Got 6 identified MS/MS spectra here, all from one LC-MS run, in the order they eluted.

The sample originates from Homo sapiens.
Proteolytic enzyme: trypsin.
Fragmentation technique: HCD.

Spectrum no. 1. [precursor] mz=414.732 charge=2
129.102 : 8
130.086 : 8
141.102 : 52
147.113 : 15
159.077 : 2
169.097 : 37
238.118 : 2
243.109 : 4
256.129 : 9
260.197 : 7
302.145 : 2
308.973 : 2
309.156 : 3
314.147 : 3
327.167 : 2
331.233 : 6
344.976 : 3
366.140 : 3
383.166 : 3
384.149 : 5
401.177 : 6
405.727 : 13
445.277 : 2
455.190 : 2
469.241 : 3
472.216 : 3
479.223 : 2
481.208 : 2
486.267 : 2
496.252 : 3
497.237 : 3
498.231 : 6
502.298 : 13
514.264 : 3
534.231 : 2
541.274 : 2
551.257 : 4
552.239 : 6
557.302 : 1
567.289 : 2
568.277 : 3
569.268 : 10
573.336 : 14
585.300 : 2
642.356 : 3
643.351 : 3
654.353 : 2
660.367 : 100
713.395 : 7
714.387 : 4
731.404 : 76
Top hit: PASAGNALK
Conf.: 0.99
Mods: none | Intensity explained: 86% | From protein: Reticulon-4 receptor (RTN4R, Q9BZR6) | Location: 352-360 | Taxon: Homo sapiens
What each peak is:
| m/z | ion |
|---|---|
| 660.367 | y7 |
| 731.404 | y8 |
| 141.102 | a2 |
| 169.097 | b2 |
| 147.113 | y1 |
| 573.336 | y6 |
| 502.298 | y5 |
| 405.727 | p-H2O++ |
| 569.268 | b7 |
| 256.129 | b3 |
| 130.086 | y1-NH3 |
| 129.102 | y1-H2O |
| 713.395 | y8-H2O |
| 260.197 | y2 |
| 498.231 | b6 |
| 331.233 | y3 |
| 552.239 | b7-NH3 |
| 551.257 | b7-H2O |
| 243.109 | internal AGN |
| 642.356 | y7-H2O |
| 309.156 | b4-H2O |
| 314.147 | internal AGNA |
| 327.167 | b4 |
| 481.208 | b6-NH3 |
| 541.274 | a7 |
| 445.277 | y4 |
| 159.077 | internal AS |
| 238.118 | b3-H2O |

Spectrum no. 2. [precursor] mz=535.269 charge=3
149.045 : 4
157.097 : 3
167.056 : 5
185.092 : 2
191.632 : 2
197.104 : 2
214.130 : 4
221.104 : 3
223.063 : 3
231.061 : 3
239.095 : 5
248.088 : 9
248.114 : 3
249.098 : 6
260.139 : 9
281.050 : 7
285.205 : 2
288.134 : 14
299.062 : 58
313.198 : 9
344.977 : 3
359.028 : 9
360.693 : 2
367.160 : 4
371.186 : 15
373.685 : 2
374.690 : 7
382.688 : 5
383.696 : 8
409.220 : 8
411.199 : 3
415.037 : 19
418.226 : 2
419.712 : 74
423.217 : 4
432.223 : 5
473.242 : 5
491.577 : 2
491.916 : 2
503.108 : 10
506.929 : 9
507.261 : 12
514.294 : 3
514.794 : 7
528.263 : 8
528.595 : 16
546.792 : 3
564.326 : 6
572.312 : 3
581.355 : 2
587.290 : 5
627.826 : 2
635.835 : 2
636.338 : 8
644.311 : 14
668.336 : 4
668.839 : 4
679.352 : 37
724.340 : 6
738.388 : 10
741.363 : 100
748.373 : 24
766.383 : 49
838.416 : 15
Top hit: GRVPPGDSPPGNGSGPR
Conf.: 0.99
Mods: none | Intensity explained: 60% | From protein: Reticulon-4 receptor (RTN4R, Q9BZR6) | Location: 361-377 | Taxon: Homo sapiens
What each peak is:
| m/z | ion |
|---|---|
| 741.363 | y8 |
| 419.712 | y9++ |
| 766.383 | b8 |
| 679.352 | b7 |
| 748.373 | b8-H2O |
| 838.416 | y9 |
| 371.186 | y8++ |
| 644.311 | y7 |
| 738.388 | a8 |
| 313.198 | b3 |
| 383.696 | b8++ |
| 374.690 | b8-H2O++ |
| 724.340 | y8-NH3 |
| 564.326 | b6 |
| 432.223 | b9++ |
| 473.242 | y5 |
| 587.290 | y6 |
| 367.160 | internal PPGD |
| 423.217 | b9-H2O++ |
| 214.130 | b2 |
| 157.097 | internal SP-CO |
| 411.199 | y9-NH3++ |
| 285.205 | a3 |
| 185.092 | internal SP |
| 197.104 | b2-NH3 |

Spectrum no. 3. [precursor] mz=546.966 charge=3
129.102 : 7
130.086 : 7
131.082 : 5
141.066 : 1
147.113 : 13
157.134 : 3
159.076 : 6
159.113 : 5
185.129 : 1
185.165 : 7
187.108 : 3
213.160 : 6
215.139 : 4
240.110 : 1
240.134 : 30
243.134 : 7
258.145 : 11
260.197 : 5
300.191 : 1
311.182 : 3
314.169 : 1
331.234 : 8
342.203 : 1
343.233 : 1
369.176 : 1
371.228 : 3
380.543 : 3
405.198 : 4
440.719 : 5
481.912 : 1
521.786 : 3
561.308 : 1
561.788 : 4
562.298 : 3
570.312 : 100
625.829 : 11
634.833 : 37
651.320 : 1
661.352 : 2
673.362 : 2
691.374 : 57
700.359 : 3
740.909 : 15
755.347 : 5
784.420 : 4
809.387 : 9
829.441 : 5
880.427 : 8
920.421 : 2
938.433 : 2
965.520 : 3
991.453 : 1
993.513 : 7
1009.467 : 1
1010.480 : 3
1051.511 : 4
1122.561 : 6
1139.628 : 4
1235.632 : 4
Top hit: ASVLEPGRPASAGN[Deamidated]ALK
Conf.: 0.99
Mods: deamidation on N14 | Intensity explained: 81% | From protein: Reticulon-4 receptor (RTN4R, Q9BZR6) | Location: 344-360 | Taxon: Homo sapiens
What each peak is:
| m/z | ion |
|---|---|
| 570.312 | y12++ |
| 691.374 | y14++ |
| 634.833 | y13++ |
| 240.134 | b3-H2O |
| 740.909 | y15++ |
| 147.113 | y1 |
| 625.829 | y13-H2O++ |
| 258.145 | b3 |
| 331.234 | y3 |
| 185.165 | internal VL-CO |
| 129.102 | y1-H2O |
| 243.134 | internal LE |
| 130.086 | y1-NH3 |
| 159.076 | b2 |
| 213.160 | internal VL |
| 260.197 | y2 |
| 131.082 | a2 |
| 159.113 | internal SV-CO |
| 829.441 | y9 |
| 215.139 | internal LE-CO |
| 784.420 | y16++ |
| 187.108 | internal SV |
| 311.182 | internal PGR |
| 371.228 | b4 |
| 157.134 | internal AL-CO |
| 521.786 | y11++ |
| 661.352 | y7 |
| 561.308 | y12-H2O++ |
| 185.129 | internal AL |
| 141.066 | b2-H2O |
| 342.203 | internal VLE |
| 343.233 | a4 |
| 300.191 | internal SVL |

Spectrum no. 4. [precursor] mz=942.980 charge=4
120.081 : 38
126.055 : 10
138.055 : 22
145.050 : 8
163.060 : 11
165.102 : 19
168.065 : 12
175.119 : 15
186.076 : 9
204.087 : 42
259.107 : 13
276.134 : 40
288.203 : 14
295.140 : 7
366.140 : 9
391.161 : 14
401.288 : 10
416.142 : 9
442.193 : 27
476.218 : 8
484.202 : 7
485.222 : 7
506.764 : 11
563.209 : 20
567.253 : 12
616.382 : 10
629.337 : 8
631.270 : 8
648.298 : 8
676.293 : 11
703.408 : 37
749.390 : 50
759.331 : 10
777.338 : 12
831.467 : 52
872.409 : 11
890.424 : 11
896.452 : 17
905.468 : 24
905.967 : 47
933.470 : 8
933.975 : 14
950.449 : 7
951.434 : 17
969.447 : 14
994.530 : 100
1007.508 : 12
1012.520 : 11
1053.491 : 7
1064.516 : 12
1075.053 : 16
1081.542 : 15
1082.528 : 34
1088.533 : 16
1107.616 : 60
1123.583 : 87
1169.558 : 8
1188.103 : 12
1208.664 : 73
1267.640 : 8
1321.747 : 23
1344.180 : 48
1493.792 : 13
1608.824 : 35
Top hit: HINDSPFGTLPGSAEPPLTAVRPEGSEPPGFPTSGPR
Conf.: 0.90
Mods: none | Intensity explained: 34% | From protein: Reticulon-4 receptor (RTN4R, Q9BZR6) | Location: 378-414 | Taxon: Homo sapiens
What each peak is:
| m/z | ion |
|---|---|
| 1123.583 | y22++ |
| 749.390 | y22+++ |
| 1344.180 | y27++ |
| 120.081 | imm F |
| 1082.528 | b10 |
| 442.193 | internal PGSAE |
| 165.102 | y3++ |
| 896.452 | y27+++ |
| 951.434 | b9-H2O |
| 1075.053 | y21++ |
| 175.119 | y1 |
| 969.447 | b9 |
| 1064.516 | b10-H2O |
| 567.253 | b5 |
| 1188.103 | y23++ |
| 506.764 | y10++ |
| 1012.520 | y10 |
| 476.218 | b9-H2O++ |
| 485.222 | b9++ |

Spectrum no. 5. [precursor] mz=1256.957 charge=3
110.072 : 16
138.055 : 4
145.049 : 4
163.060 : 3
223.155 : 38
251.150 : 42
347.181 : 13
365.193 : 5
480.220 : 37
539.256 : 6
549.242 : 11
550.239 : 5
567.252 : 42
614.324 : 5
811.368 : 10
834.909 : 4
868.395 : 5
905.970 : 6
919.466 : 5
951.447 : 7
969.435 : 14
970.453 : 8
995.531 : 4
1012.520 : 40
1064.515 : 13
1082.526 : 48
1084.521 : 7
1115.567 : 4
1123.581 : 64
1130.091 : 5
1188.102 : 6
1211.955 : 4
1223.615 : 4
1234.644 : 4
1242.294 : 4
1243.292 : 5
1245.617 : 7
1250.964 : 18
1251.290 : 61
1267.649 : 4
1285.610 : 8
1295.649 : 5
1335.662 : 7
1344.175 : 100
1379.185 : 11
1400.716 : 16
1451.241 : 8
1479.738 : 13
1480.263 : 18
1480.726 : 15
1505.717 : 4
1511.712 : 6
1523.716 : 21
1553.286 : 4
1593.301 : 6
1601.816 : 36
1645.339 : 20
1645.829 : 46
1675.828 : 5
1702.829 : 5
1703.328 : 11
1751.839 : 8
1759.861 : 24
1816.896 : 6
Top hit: HINDSPFGTLPGSAEPPLTAVRPEGSEPPGFPTSGPR
Conf.: 0.99
Mods: none | Intensity explained: 86% | From protein: Reticulon-4 receptor (RTN4R, Q9BZR6) | Location: 378-414 | Taxon: Homo sapiens
What each peak is:
| m/z | ion |
|---|---|
| 1344.175 | y27++ |
| 1123.581 | y22++ |
| 1251.290 | p-NH3+++ |
| 1082.526 | b10 |
| 1645.829 | y33++ M+1 |
| 251.150 | b2 |
| 567.252 | b5 |
| 1012.520 | y10 |
| 223.155 | a2 |
| 480.220 | b4 |
| 1601.816 | y32++ |
| 1759.861 | y35++ |
| 1523.716 | b15 |
| 1645.339 | y33++ |
| 1250.964 | p-H2O+++ |
| 110.072 | imm H |
| 1400.716 | y28++ |
| 969.435 | b9 |
| 1479.738 | y30++ |
| 1064.515 | b10-H2O |
| 347.181 | b3-H2O |
| 549.242 | b5-H2O |
| 1379.185 | b27++ |
| 1703.328 | y34++ M+1 |
| 811.368 | b7 |
| 1451.241 | y29++ |
| 1285.610 | y13 |
| 1335.662 | y27-NH3++ |
| 1511.712 | y15 |
| 1593.301 | y32-NH3++ |
| 1188.102 | y23++ |
| 539.256 | a5 |
| 919.466 | y18++ |
| 365.193 | b3 |
| 868.395 | b8 |
| 1295.649 | y26++ |
| 614.324 | y6 |
| 1702.829 | y34++ |
| 1553.286 | y31++ |
| 1223.615 | y24++ |

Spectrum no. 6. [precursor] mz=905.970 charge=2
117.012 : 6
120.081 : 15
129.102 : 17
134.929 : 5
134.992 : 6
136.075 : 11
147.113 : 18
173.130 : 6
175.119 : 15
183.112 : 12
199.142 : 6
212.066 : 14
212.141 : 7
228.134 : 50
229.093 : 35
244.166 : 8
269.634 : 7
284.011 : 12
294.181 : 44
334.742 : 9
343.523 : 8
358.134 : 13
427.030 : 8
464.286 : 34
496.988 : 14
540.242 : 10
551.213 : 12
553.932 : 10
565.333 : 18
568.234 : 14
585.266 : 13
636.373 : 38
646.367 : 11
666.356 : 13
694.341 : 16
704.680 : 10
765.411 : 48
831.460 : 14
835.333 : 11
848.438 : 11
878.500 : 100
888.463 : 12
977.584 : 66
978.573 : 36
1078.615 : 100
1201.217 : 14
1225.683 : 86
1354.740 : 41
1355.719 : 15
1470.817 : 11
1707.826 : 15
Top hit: LNNNEFTVLEATGIFK isolated at M+1
Conf.: 0.90
Mods: none | Intensity explained: 57% | From protein: Slit homolog 2 protein (SLIT2, O94813) | Location: 540-555 | Taxon: Homo sapiens
What each peak is:
| m/z | ion |
|---|---|
| 1078.615 | y10 |
| 878.500 | y8 |
| 1225.683 | y11 |
| 228.134 | b2 |
| 765.411 | y7 |
| 294.181 | y2 |
| 636.373 | y6 |
| 229.093 | internal NN |
| 464.286 | y4 |
| 565.333 | y5 |
| 147.113 | y1 |
| 129.102 | y1-H2O |
| 120.081 | imm F |
| 568.234 | b5-NH3 |
| 358.134 | internal NNE |
| 585.266 | b5 |